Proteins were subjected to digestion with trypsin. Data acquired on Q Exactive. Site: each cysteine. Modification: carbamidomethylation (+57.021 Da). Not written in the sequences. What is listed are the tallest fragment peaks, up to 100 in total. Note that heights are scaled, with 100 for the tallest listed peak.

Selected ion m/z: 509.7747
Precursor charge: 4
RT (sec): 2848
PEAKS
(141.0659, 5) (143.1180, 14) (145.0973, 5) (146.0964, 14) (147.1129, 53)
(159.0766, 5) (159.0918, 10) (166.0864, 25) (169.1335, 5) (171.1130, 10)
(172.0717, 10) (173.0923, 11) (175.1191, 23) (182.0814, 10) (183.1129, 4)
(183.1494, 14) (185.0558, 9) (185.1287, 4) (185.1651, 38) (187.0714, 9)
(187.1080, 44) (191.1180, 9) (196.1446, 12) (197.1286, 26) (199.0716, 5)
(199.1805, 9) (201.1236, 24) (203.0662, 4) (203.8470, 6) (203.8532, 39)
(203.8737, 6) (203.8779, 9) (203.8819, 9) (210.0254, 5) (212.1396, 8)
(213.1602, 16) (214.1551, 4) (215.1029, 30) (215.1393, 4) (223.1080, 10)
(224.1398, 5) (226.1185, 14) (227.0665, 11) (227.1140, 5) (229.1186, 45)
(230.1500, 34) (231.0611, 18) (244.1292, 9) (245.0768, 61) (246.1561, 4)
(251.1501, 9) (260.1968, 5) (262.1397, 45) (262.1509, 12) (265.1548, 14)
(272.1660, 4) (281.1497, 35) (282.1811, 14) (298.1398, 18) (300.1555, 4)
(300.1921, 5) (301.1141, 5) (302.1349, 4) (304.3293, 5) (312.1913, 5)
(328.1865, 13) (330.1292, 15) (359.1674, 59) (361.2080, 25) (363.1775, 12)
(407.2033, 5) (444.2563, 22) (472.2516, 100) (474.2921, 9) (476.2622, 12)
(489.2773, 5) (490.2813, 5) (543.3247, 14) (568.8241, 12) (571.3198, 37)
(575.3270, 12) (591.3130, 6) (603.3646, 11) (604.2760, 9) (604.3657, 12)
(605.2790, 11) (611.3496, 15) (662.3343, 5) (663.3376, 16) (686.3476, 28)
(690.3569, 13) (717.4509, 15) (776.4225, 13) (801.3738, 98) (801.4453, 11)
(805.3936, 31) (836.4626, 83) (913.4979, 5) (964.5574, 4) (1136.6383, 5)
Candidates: {"SRDIVDDVATKPQHIVDK": "99%"}
Modified residues: none; Elemental formula: C87H146N26O30; Theoretical neutral mass: 2035.0698 Da; Explained intensity: 41%; Cleavages seen: 13 of 17; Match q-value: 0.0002; Observed mass: 2035.070 Da
Fragment assignments:
147.1129,y1
227.1140,b2-NH3
244.1292,y2-H2O
262.1397,y2
328.1865,int DIV
330.1292,int VDD
359.1674,b3
361.2080,y3
363.1775,int PQH
444.2563,a4
472.2516,b4
474.2921,y4
476.2622,int PQHI
543.3247,a5
568.8241,y10^2+
571.3198,b5
575.3270,int PQHIV
611.3496,y5
686.3476,b6
690.3569,int PQHIVD
801.3738,b7
836.4626,y7
964.5574,y8
1136.6383,y10